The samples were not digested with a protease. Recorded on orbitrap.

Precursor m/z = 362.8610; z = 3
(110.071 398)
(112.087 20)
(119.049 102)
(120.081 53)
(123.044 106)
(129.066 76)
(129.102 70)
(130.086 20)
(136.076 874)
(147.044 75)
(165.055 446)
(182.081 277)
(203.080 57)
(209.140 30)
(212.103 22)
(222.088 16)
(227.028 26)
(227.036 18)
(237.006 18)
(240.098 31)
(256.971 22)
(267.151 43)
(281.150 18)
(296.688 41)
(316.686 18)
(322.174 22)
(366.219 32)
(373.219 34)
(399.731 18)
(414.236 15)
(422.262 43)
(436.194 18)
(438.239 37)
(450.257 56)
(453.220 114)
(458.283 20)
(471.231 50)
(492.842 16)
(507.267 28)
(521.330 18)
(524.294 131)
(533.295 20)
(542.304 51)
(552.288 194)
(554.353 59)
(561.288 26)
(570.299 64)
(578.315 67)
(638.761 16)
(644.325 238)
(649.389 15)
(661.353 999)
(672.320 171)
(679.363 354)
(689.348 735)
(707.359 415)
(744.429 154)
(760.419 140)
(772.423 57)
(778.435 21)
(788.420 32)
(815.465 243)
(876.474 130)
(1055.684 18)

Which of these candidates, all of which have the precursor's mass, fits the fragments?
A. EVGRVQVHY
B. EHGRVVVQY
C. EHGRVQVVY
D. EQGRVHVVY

Answer: D

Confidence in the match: near certain, 99%
Matched peaks:
m/z 110.071: imm H
m/z 112.087: imm R-NH3
m/z 136.076: imm Y
m/z 182.081: y1
m/z 240.098: b2-H2O
m/z 281.150: y2
m/z 450.257: int(GRVH)
m/z 453.220: b4-H2O
m/z 471.231: b4
m/z 542.304: a5
m/z 552.288: b5-H2O
m/z 570.299: b5
m/z 679.363: a6
m/z 689.348: b6-H2O
m/z 707.359: b6
m/z 788.420: b7-H2O